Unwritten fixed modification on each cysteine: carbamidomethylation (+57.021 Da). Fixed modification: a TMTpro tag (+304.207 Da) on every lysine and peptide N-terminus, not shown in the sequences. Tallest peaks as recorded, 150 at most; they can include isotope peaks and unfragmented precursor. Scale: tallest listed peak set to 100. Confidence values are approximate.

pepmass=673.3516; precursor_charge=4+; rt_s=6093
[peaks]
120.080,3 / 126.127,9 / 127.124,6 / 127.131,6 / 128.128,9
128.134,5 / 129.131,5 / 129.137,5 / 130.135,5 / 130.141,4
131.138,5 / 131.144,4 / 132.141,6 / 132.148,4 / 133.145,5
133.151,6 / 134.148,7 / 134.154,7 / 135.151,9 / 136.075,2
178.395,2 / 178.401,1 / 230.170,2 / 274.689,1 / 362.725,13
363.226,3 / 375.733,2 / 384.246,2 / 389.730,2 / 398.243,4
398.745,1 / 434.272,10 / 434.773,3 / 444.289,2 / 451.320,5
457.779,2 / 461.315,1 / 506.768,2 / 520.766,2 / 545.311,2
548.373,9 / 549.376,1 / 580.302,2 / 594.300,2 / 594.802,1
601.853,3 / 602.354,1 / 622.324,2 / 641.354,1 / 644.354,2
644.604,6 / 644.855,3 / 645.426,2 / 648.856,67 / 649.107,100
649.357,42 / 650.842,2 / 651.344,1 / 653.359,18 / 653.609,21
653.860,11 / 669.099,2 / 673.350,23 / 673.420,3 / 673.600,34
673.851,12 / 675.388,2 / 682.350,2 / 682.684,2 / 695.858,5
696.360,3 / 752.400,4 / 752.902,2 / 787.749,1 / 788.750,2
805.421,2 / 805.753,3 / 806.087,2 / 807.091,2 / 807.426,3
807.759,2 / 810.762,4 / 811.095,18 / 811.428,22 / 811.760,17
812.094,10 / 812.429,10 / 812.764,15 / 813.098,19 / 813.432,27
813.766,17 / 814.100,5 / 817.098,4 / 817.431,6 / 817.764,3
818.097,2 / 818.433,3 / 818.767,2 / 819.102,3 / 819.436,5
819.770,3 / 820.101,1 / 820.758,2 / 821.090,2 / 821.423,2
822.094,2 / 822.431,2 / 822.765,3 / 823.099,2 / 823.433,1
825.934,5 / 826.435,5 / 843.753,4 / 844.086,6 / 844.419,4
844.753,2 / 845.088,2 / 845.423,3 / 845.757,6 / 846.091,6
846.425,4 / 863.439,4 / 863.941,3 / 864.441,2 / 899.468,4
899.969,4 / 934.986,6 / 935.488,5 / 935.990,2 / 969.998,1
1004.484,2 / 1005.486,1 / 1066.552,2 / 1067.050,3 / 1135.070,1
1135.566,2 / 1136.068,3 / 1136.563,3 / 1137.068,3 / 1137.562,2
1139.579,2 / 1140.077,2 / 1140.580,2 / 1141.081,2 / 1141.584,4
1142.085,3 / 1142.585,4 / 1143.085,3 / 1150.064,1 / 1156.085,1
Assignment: RPPS(+79.97)AFFLFCSEYRPK - 0.99
Modifications: phosphorylation on S4; Monoisotopic mass: 2689.3737 Da; Mass error: +1.3 ppm; Intensity explained: 57%; Bonds covered: 10 of 15; From protein: High mobility group protein B1 (HMGB1, P09429); Protein positions: 97-112; Organism: Homo sapiens; Order not fixed by the main ion series: P2-S4, C10-E12, Y13-R14
Assigned peaks: 649.107 is p-H3PO4^4 isotope, 648.856 is p-H3PO4^4, 649.357 is p-H3PO4^4 2nd isotope, 673.600 is p^4 isotope, 673.350 is p^4, 362.725 is b4-H3PO4^2, 673.851 is p^4 2nd isotope, 434.272 is y4^2, 548.373 is y2, 128.128 is reporter ion, 135.151 is reporter ion, 126.127 is reporter ion, 134.148 is reporter ion, 134.154 is reporter ion, 127.124 is reporter ion, 127.131 is reporter ion, 133.151 is reporter ion, 132.141 is reporter ion, 934.986 is y12^2, 825.934 is y10^2, 131.138 is reporter ion, 935.488 is y12^2 isotope, 130.135 is reporter ion, 695.858 is y8^2, 128.134 is reporter ion, 133.145 is reporter ion, 129.131 is reporter ion, 129.137 is reporter ion, 826.435 is y10^2 isotope, 451.320 is y1, 130.141 is reporter ion, 132.148 is reporter ion, 863.439 is b12-H3PO4^2, 899.468 is y11^2, 131.144 is reporter ion, 398.243 is b5-H3PO4^2, 899.969 is y11^2 isotope, 752.400 is y9^2, 863.941 is b12-H3PO4^2 isotope, 120.080 is imm(F), 363.226 is b4-H3PO4^2 isotope, 1067.050 is y15-H3PO4^2 isotope, 434.773 is y4^2 isotope, 696.360 is y8^2 isotope, 601.853 is b8-H3PO4^2, 752.902 is y9^2 isotope, 675.388 is b9-H3PO4^2, 650.842 is b8^2, 1066.552 is y15-H3PO4^2, 520.766 is b6^2, 622.324 is y7^2, 669.099 is p-NH3^4, 594.300 is b7^2, 136.075 is imm(Y), 864.441 is b12-H3PO4^2 2nd isotope, 935.990 is y12^2 2nd isotope, 545.311 is b7-H3PO4^2, 274.689 is y2^2, 549.376 is y2 isotope, 461.315 is b1, 651.344 is b8^2 isotope, 398.745 is b5-H3PO4^2 isotope, 602.354 is b8-H3PO4^2 isotope, 594.802 is b7^2 isotope

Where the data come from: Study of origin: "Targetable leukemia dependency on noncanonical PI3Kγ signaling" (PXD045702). Species of origin: Homo sapiens. Recorded for this sample: extract: phosphopeptide enrichment (Fe-NTA). The enzyme used for digestion was trypsin. For these measurements the instrument was Orbitrap Fusion Lumos and fragmentation was done by HCD.